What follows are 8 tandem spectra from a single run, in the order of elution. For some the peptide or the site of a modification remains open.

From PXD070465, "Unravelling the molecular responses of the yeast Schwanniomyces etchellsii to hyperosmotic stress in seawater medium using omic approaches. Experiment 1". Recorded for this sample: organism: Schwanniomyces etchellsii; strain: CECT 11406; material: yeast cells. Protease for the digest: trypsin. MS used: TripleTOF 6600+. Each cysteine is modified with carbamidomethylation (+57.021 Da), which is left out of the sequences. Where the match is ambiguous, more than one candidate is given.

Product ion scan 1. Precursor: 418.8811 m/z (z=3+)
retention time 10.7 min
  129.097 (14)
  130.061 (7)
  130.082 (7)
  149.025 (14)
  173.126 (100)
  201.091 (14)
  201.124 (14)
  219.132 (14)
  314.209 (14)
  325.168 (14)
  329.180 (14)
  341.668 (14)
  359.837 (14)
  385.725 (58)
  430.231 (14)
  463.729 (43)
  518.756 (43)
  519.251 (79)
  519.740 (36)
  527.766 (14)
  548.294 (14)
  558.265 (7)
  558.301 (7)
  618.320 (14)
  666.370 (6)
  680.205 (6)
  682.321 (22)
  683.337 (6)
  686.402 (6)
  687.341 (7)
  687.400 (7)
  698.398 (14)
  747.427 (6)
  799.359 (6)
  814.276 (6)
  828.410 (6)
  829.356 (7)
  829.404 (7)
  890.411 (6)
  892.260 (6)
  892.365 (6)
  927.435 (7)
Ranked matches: {"TVQPFPM(ox)GPHK": "90%"}
Mods: oxidation on M7; Mass error: -1.0 ppm
Interpreted peaks: [(173.13, "a2"), (519.25, "y9-NH3 2+"), (463.73, "y8 2+"), (682.32, "y6"), (201.12, "b2"), (329.18, "b3"), (341.67, "y6 2+"), (527.77, "y9 2+"), (829.40, "y7")]

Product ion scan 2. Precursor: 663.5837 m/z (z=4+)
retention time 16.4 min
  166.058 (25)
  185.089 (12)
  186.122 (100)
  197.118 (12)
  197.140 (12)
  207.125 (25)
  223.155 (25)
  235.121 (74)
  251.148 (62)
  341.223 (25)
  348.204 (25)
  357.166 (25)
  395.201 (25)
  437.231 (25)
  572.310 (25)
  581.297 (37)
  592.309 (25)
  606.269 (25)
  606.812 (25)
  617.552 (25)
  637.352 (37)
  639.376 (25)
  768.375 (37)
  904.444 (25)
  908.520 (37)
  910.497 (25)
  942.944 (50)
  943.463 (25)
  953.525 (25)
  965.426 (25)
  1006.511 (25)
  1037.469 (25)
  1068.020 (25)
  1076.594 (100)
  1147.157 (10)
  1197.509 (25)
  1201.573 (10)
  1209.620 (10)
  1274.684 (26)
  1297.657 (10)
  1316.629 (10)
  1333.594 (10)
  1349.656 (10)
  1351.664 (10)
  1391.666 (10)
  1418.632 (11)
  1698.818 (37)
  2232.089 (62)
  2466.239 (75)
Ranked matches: {"GKPHPHIWYTCLGSLNTERQEK": "90%"}
Mods: only the fixed ones; Mass error: -0.7 ppm
Interpreted peaks: [(186.12, "b2"), (2466.24, "y20"), (2232.09, "y18"), (942.94, "y15 2+"), (581.30, "y10 2+"), (768.38, "y13 2+"), (1698.82, "y14"), (1274.68, "y11"), (348.20, "internal-PHI"), (437.23, "internal-HIW"), (904.44, "y7"), (953.53, "b8"), (1068.02, "y17 2+"), (1297.66, "y21 2+")]

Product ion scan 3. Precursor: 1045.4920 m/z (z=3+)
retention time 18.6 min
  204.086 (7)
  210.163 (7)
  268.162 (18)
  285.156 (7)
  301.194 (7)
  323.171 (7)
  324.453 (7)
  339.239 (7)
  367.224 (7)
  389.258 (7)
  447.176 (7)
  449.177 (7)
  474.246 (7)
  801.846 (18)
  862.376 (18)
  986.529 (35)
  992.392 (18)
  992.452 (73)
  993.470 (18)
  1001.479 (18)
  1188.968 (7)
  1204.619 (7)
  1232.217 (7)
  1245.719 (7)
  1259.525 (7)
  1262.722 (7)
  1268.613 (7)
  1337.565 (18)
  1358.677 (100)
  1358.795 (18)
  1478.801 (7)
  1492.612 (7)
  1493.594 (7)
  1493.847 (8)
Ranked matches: {"STKDVDESSNTGDGVQGVPGLVPSTGDDVSSK": "60%"}
Interpreted peaks: [(1358.68, "y14"), (992.45, "y10"), (801.85, "b16-H2O 2+"), (862.38, "b8"), (285.16, "internal-GVQ"), (1204.62, "y12")]

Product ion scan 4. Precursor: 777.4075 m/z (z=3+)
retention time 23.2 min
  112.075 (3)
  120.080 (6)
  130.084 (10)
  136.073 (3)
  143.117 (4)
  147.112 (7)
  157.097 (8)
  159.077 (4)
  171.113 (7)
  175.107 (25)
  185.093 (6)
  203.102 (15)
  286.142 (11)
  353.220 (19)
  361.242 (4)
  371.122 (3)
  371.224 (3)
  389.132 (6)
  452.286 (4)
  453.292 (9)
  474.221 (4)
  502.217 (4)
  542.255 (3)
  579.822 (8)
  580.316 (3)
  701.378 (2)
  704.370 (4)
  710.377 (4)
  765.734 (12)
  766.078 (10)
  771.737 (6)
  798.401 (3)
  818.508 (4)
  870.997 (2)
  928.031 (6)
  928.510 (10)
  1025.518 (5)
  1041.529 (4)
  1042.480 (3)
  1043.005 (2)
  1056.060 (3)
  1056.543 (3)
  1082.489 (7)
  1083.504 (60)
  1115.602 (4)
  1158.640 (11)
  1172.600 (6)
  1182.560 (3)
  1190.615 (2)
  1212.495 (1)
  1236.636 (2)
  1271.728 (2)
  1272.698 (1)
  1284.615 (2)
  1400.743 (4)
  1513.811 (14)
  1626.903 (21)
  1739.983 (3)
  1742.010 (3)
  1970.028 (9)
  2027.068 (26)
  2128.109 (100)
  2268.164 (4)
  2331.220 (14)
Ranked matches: {"TTTGDDIIIEERPANELTTLK": "99%"}
Mods: none; Mass error: -0.3 ppm
Interpreted peaks: [(2128.11, "y19"), (2027.07, "y18"), (175.11, "a2"), (1626.90, "y14"), (203.10, "b2"), (1513.81, "y13"), (286.14, "b3-H2O"), (130.08, "y1-NH3"), (1970.03, "y17"), (147.11, "y1"), (185.09, "b2-H2O"), (389.13, "internal-TGDD"), (771.74, "precursor-NH3 3+"), (928.03, "y16 2+"), (1400.74, "y12"), (159.08, "internal-TG"), (361.24, "y3"), (1041.53, "b10-H2O"), (1056.06, "y19-NH3 2+"), (1739.98, "y15")]

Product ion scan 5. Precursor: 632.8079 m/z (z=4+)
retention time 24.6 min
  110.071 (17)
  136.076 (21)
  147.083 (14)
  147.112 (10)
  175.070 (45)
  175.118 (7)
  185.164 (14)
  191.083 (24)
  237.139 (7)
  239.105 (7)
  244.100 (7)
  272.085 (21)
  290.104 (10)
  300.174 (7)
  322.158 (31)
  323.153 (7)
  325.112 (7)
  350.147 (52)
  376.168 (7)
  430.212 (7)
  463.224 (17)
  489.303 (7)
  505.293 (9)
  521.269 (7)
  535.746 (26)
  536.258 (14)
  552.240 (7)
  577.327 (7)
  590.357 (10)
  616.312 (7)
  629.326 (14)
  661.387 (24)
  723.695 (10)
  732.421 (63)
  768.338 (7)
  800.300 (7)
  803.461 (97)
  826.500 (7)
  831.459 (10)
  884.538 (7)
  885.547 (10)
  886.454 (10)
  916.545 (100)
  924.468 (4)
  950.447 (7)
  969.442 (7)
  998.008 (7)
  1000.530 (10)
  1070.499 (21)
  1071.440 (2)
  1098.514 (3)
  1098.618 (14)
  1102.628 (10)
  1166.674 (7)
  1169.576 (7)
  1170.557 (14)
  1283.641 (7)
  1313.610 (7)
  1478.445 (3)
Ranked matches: {"SSDASSFNVTHLIVPDAEHTMAAK": "90%"}
Mods: none; Mass error: +0.5 ppm
Interpreted peaks: [(175.07, "b2"), (535.75, "y10 2+"), (272.09, "b3-H2O"), (1070.50, "y10"), (110.07, "imm. H"), (147.11, "y1"), (290.10, "b3"), (521.27, "y5"), (616.31, "y17 3+"), (1169.58, "y11")]

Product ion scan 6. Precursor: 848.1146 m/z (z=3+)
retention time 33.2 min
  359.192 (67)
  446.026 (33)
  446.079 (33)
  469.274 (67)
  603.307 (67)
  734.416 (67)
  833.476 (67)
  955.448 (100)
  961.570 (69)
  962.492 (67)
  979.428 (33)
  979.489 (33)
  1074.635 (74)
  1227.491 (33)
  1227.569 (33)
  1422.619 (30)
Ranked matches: {"QGEYHNLIASNIQLQVLEPFTK": "60%"}
Interpreted peaks: [(955.45, "b8"), (1074.64, "y9"), (359.19, "y6-NH3 2+"), (469.27, "internal-NIQL"), (603.31, "y5-H2O"), (734.42, "y6"), (833.48, "y7"), (1227.57, "b11")]

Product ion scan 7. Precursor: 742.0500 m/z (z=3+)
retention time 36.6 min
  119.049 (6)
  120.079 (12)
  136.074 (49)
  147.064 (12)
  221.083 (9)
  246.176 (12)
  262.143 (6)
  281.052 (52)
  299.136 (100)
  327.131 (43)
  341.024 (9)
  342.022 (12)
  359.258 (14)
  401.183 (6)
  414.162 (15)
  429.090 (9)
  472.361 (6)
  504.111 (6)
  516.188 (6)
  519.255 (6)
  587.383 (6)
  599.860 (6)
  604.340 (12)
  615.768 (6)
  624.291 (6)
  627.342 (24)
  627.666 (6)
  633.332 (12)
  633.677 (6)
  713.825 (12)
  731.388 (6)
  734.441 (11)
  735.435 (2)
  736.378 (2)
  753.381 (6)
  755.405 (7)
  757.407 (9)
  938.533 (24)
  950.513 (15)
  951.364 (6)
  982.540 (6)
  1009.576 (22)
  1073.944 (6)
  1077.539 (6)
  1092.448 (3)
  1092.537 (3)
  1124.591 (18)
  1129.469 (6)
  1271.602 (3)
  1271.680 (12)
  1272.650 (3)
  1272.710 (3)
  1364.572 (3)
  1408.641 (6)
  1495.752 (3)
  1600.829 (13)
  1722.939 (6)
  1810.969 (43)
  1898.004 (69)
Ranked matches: {"YYSPISNKFDAGFFDILVK": "99%"}
Mods: none; Mass error: +1.3 ppm
Interpreted peaks: [(299.14, "a2"), (1898.00, "y17"), (136.07, "imm. Y"), (327.13, "b2"), (1810.97, "y16"), (627.34, "y11-H2O 2+"), (938.53, "y8"), (1009.58, "y9"), (1124.59, "y10"), (414.16, "b3"), (1600.83, "y14"), (120.08, "imm. F"), (1271.68, "y11"), (734.44, "y6"), (757.41, "y13 2+"), (587.38, "y5"), (624.29, "b5"), (736.38, "precursor-NH3 3+")]

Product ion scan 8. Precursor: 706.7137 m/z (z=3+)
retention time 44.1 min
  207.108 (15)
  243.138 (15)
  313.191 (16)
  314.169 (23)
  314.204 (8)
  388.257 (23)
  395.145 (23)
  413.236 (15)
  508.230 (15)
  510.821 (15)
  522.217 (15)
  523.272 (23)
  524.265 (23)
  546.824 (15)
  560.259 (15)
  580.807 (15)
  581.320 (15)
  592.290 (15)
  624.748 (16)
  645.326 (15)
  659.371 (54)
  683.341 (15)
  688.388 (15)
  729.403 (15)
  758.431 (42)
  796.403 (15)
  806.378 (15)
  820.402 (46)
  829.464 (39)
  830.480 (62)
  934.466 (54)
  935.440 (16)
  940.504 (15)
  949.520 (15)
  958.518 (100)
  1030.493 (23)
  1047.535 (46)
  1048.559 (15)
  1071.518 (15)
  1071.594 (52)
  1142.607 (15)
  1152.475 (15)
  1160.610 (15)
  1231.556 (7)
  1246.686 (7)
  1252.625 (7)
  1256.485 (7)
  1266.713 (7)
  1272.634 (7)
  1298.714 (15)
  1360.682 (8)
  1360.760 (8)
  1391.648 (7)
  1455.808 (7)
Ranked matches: {"FSCIQALNILEAVEAAGALK": "90%"}
Mods: only the fixed ones; Mass error: +0.1 ppm
Interpreted peaks: [(958.52, "y10"), (659.37, "y7"), (1071.59, "y11"), (820.40, "b7"), (1047.54, "b9"), (758.43, "y8"), (829.46, "y9"), (314.17, "internal-LEA"), (388.26, "y4"), (395.15, "b3"), (1030.49, "b9-NH3"), (1142.61, "b10-H2O"), (413.24, "internal-LEAV"), (508.23, "b4"), (940.50, "y10-H2O"), (1160.61, "b10"), (1298.71, "y13"), (314.20, "y3-NH3"), (1360.68, "b12"), (1272.63, "b11-NH3")]